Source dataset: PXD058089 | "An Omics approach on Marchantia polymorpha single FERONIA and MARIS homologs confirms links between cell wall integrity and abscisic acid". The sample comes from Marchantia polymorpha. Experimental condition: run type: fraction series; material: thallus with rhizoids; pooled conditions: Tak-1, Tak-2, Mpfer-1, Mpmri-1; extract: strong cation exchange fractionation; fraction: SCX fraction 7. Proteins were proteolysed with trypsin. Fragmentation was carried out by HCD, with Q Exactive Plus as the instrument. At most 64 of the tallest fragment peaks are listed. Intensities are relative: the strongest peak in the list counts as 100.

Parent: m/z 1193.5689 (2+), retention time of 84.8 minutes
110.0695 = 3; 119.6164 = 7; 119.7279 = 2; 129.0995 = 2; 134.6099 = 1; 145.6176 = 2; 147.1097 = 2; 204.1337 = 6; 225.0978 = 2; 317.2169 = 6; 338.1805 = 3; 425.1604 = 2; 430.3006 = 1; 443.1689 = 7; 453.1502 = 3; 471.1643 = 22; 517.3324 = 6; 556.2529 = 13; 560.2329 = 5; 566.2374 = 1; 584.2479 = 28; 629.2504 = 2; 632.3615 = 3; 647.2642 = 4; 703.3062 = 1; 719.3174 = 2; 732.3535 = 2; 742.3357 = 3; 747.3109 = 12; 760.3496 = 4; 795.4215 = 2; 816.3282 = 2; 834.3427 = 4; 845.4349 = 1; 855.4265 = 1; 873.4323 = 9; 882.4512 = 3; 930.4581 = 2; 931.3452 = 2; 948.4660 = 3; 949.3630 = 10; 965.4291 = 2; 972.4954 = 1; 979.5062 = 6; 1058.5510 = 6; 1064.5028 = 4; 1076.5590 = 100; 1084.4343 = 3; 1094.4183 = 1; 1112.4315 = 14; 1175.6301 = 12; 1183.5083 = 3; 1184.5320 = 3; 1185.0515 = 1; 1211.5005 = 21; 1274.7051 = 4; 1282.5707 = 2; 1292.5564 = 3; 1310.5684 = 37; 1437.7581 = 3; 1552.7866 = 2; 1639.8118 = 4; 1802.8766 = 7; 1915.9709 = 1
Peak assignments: 204.1337 y2 +GK | 317.2169 y3 +L | 430.3006 y4 +L | 517.3324 y5 +S | 632.3615 y6 +D | 795.4215 y7 +Y | 882.4512 y8 +S | 979.5062 y9 +P | 1076.5590 y10 +P | 1175.6301 y11 +V | 1274.7051 y12 +V | 1437.7581 y13 +Y | 1552.7866 y14 +D | 1639.8118 y15 +S | 1802.8766 y16 +Y | 1915.9709 y17 +I | 471.1643 b4 | 584.2479 b5 +I | 747.3109 b6 +Y | 834.3427 b7 +S | 949.3630 b8 +D | 1112.4315 b9 +Y | 1211.5005 b10 +V | 1310.5684 b11 +V | 1058.5510 y10-18 | 453.1502 b4-18 | 566.2374 b5-18 | 816.3282 b7-18 | 1094.4183 b9-18 | 1292.5564 b11-18 | 443.1689 a4 | 556.2529 a5 | 719.3174 a6 | 1084.4343 a9 | 1183.5083 a10 | 1282.5707 a11 | 1185.0515 precursor-17(2+) | 225.0978 internal-SH | 338.1805 internal-SHI | 560.2329 internal-PPSYD | 647.2642 internal-PPSYDS | 110.0695 H immonium
Top candidate: MDSHIYSDYVVPPSYDSLLGK - 99%
PTMs: none | Formula: C108H160N24O35S | Monoisotopic mass: 2385.1199 Da | Intensity explained: 87% | Bonds covered: 16 of 20 | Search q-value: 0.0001 | Protein match: Biotin carboxylase (AXG93_669s1170, A0A176W9Z8) | Stretches of unproven order: M1-H4, G20-K21